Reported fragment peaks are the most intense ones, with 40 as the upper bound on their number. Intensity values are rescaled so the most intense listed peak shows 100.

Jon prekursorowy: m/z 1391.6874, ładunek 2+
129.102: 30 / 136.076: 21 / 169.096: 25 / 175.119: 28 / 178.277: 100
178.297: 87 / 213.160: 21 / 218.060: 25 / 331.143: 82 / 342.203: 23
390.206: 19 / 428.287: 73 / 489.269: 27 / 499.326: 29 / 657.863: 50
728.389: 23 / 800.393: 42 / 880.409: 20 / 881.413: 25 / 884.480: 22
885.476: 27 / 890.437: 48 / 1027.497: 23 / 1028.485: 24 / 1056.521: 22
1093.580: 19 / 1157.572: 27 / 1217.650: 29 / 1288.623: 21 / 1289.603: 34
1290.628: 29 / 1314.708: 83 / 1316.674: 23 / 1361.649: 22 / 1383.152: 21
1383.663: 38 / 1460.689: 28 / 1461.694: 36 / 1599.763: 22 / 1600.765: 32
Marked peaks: 129.102: y1-H2O, 213.160: b2, 342.203: b3, 428.287: y4, 489.269: b4, 499.326: y5, 728.389: y7, 884.480: y9, 885.476: y9 iso1, 1056.521: y11, 1157.572: y12, 1288.623: y13, 1460.689: y15, 1461.694: y15 iso1
Leading candidate: IVEFLQSFDEITAMTGDGVNDAPALK via the M+1 peak
Confidence in the match: probable, 90%
Modified residues: none | Chemical formula: C123H193N29O42S | Explained intensity: 30% | Cleavages seen: 11 of 25 | Residues whose order the peaks leave open: I1-V2, L5-I11, T12-A13, G16-D17, G18-V19, N20-D21, P23-K26

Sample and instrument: Sample source (organism): Mus musculus. Recorded for this sample: material: chromatoid body from testis; genotype: Smg6 germ-cell conditional knockout (Ngn3-Cre); extract: DDX4 immunoprecipitation (chromatoid body isolation). Proteolysis: trypsin. Instrument: LTQ Orbitrap Elite; fragmentation: HCD.